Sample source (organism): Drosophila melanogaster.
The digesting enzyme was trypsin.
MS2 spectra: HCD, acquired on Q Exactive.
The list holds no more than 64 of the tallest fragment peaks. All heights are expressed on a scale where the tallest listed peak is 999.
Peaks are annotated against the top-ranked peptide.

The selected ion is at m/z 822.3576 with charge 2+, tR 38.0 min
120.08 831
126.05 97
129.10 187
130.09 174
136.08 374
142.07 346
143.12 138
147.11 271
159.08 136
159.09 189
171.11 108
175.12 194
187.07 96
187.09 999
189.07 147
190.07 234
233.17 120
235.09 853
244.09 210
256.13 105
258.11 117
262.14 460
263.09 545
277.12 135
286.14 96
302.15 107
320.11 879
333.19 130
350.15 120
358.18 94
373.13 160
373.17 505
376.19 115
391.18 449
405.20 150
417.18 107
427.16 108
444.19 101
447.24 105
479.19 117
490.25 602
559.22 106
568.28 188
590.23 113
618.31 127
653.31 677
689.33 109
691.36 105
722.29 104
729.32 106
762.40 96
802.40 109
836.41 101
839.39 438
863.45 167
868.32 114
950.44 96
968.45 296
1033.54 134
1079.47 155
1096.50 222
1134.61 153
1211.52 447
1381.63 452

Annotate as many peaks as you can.
147.11	y_1 +K
262.14	y_2 +D
391.18	y_3 +E
490.25	y_4 +V
653.31	y_5 +Y
839.39	y_6 +W
1096.50	y_8 +QE
1211.52	y_9 +D
1381.63	y_11 +GL
263.09	b_2 +MM
320.11	b_3 +G
129.10	y_1-H2O
130.09	y_1-NH3
373.17	y_3-H2O
1079.47	y_8-NH3
235.09	a_2
143.12	int. GL-CO
171.11	int. GL
189.07	int. MG
244.09	int. DQ
258.11	int. QE
286.14	int. GLD
302.15	int. MGL
350.15	int. WY
373.13	int. DQE
417.18	int. MGLD
479.19	int. EWY
559.22	int. DQEW
136.08	immonium Y
159.09	immonium W

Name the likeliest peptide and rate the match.
1) MMGLDQEWYVEDK: almost certain, 99%

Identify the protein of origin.
Larval serum protein 1 gamma chain (Lsp1gamma, P11997), residues 224 to 236.